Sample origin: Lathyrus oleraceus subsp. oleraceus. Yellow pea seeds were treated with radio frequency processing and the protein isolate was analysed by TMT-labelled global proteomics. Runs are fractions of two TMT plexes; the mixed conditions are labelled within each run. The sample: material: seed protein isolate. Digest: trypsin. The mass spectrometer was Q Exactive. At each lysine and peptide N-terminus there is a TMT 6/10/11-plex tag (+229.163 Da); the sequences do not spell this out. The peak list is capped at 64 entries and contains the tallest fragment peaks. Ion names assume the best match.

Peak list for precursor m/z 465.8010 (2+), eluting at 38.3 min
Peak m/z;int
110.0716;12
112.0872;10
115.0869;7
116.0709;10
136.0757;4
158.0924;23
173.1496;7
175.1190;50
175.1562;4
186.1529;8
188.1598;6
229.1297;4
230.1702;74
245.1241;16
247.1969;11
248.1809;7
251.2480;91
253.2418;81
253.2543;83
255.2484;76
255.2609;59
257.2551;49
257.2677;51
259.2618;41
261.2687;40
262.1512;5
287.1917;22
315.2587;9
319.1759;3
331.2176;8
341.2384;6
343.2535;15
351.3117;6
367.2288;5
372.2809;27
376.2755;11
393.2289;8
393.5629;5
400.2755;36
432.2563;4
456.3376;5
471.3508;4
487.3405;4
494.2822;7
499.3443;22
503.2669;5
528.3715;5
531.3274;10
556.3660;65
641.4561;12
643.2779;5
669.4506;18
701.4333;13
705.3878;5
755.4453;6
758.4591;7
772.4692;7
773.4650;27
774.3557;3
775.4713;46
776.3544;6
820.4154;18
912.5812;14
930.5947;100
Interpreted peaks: R-NH3 immonium = 112.0872; y1-NH3 = 158.0924; y1 = 175.1190; tag ion = 230.1702; y2-NH3 = 245.1241; y2 = 262.1512; b1 = 287.1917; a2 = 372.2809; b2 = 400.2755; y4 = 432.2563; a3 = 471.3508; b3 = 499.3443; a4 = 528.3715; y5 = 531.3274; b4 = 556.3660; a5 = 641.4561; b5 = 669.4506; prec = 930.5947
Candidate peptides:
- GIVGLSR (0.99)
Mods: only the fixed ones; Elemental formula: C38[13C]4H76N11[15N]O11; Precursor error: +1.4 ppm; Bonds covered: 6 of 6; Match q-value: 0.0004; From protein: Peptidase A1 domain-containing protein (KIW84_014942, A0A9D5BPB2); Protein positions: 175-181; Observed mass: 929.587 Da